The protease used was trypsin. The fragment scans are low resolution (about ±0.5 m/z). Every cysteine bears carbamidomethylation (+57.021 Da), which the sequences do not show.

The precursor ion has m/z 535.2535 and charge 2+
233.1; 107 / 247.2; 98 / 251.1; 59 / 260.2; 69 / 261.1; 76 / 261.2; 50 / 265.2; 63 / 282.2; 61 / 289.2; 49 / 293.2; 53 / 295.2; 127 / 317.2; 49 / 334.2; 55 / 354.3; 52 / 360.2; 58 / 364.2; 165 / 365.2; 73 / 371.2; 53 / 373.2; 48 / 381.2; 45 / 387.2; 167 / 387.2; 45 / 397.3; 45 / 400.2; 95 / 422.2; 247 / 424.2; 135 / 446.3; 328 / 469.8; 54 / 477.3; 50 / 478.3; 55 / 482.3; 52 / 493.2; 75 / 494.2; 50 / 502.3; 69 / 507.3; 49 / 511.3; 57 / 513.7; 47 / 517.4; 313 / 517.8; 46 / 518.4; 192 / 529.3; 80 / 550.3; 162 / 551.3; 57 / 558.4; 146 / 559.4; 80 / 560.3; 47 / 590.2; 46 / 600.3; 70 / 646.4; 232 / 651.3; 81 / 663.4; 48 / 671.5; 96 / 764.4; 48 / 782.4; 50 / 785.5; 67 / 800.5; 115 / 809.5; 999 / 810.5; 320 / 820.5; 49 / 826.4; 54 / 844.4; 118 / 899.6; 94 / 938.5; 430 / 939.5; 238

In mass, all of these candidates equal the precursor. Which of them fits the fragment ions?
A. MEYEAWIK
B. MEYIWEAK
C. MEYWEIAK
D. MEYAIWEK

Answer: A, MEYEAWIK.

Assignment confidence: 0.99
Ion assignments: 233.1 a(2), 260.2 y(2), 261.1 b(2), 424.2 b(3), 446.3 y(3), 469.8 y(7)++, 517.4 y(4), 646.4 y(5), 782.4 a(6), 809.5 y(6), 810.5 y(6) 13C, 938.5 y(7), 939.5 y(7) 13C